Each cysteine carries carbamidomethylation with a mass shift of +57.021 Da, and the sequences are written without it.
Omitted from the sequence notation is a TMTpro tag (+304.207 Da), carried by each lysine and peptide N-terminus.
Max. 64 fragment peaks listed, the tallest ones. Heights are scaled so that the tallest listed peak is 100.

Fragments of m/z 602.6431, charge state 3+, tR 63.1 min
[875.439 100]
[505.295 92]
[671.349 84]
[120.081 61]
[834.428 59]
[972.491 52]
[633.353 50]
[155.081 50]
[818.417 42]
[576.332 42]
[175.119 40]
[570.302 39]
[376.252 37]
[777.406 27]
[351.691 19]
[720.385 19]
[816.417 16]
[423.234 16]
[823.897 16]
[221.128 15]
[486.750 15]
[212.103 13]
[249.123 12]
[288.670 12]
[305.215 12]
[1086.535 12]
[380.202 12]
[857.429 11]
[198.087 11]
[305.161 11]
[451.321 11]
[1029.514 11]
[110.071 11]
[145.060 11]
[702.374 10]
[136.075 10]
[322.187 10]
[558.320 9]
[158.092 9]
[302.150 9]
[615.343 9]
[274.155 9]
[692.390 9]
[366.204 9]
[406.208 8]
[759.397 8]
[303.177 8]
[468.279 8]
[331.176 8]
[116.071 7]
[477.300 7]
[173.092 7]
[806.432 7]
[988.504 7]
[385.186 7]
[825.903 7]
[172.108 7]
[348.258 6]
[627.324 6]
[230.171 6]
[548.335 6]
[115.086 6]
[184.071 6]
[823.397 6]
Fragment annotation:
imm F: 120.08
int GS: 145.06
int GP: 155.08
y1-NH3: 158.09
y1: 175.12
int GGP: 212.10
int FT-CO: 221.13
int FT: 249.12
int PGF: 302.15
y2-NH3: 305.16
intact tag: 305.22
y2: 322.19
a1: 348.26
b1: 376.25
y3-NH3: 406.21
y3: 423.23
a2: 477.30
y8^2: 486.75
b2: 505.30
a3: 548.34
b3-H2O: 558.32
y4: 570.30
b3: 576.33
b4-H2O: 615.34
b4: 633.35
y5: 671.35
a5: 692.39
b5-H2O: 702.37
b5: 720.39
b6-H2O: 759.40
b6: 777.41
a7: 806.43
b7-H2O: 816.42
y6: 818.42
b7: 834.43
y7-H2O: 857.43
y7: 875.44
y8: 972.49
b9: 988.50
y9: 1029.51
y10: 1086.54
Leading candidate: AEAGSGGPGFTFTFR
Est. probability: 99%
Competing matches: -
Elemental formula: C76[13C]7H121N19[15N]2O24 | Mass error: +0.3 ppm | Matched intensity: 84% | Bonds covered: 14 of 14 | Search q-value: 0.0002

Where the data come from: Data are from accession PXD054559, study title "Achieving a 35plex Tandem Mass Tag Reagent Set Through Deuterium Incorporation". The sample material stems from Homo sapiens. Conditions of this sample: material: cells. Enzymatic digestion was performed using trypsin. Fragmentation technique: HCD.